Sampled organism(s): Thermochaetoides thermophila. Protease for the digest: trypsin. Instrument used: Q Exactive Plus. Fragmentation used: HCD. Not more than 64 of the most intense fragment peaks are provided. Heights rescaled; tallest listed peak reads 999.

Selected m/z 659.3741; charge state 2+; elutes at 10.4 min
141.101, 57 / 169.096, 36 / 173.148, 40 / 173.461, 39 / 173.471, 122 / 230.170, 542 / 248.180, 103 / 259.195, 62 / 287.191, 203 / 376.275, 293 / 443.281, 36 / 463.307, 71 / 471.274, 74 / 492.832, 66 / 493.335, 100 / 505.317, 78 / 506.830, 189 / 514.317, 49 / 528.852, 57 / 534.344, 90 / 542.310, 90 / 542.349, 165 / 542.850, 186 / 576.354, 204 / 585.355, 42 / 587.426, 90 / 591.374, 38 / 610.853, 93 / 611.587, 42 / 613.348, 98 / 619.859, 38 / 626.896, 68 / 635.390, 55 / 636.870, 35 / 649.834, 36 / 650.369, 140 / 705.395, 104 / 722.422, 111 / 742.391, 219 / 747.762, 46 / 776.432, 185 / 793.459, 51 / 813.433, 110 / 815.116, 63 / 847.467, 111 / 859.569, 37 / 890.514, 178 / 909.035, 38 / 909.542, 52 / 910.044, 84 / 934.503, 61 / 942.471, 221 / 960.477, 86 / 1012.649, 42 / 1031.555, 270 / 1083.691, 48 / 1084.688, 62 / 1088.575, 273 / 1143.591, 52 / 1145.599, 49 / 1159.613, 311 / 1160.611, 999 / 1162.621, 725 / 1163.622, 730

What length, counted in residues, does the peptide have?
Length: 9 residues.

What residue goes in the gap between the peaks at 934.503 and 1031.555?
Measured gap 97.052 versus residue mass 97.053: a match to proline (P).

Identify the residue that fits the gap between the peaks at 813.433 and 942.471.
The separation is 129.038, consistent with glutamate (E) at residue mass 129.043.

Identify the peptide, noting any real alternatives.
(tmt)-GPSAAEAEK(tmt)
Probability: 0.99

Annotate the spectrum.
230.170: tag ion
259.195: a1
287.191: b1
376.275: y1
443.281: a3
471.274: b3
505.317: y2
514.317: a4
542.310: b4
576.354: y3
585.355: a5
613.348: b5
650.369: precursor-H2O²⁺
705.395: y4
742.391: b6
776.432: y5
813.433: b7
847.467: y6
934.503: y7
942.471: b8
1031.555: y8

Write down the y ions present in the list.
y1, y2, y3, y4, y5, y6, y7 and y8.

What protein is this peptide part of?
NAD(P) transhydrogenase, mitochondrial (CTHT_0027680, G0S774, Chaetomium thermophilum), residues 189 to 197.